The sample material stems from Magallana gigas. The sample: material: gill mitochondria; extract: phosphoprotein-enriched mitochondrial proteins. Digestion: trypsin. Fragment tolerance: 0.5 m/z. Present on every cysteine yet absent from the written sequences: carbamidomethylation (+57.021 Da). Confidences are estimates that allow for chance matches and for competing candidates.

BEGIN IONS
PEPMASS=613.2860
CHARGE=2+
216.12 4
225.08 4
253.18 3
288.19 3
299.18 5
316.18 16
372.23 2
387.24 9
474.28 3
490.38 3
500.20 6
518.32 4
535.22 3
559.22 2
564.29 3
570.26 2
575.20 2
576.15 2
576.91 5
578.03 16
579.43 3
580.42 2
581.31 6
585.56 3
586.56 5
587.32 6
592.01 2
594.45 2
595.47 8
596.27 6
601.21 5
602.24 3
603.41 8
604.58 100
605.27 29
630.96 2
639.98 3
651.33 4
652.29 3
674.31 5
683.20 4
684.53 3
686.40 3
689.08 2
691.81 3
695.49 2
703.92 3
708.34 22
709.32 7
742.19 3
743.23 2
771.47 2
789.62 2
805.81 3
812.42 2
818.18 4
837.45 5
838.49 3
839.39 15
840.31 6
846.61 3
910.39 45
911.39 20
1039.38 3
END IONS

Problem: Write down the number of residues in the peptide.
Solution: Length: 10 residues.

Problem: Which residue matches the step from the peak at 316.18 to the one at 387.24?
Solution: The residue matching the gap of 71.06 is alanine (A), residue mass 71.04.

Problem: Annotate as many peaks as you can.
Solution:
y(4)	564.29
y(5) +S	651.33
y(6) +G	708.34
y(7) +M	839.39
y(8) +A	910.39
y(9) +E	1039.38
b(2) +WE	316.18
b(3) +A	387.24
b(4) +M	518.32
b(5) +G	575.20
b(4)-H2O	500.20
a(2)	288.19
parent-H2O++	604.58
parent-NH3++	605.27
y(6) isotope	709.32
y(7) isotope	840.31
y(8) isotope	911.39

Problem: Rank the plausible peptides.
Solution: WEAMGSELFR 99%

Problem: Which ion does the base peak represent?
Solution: The peak at m/z 604.58 is the ion parent-H2O++, which here means the whole peptide after loss of water.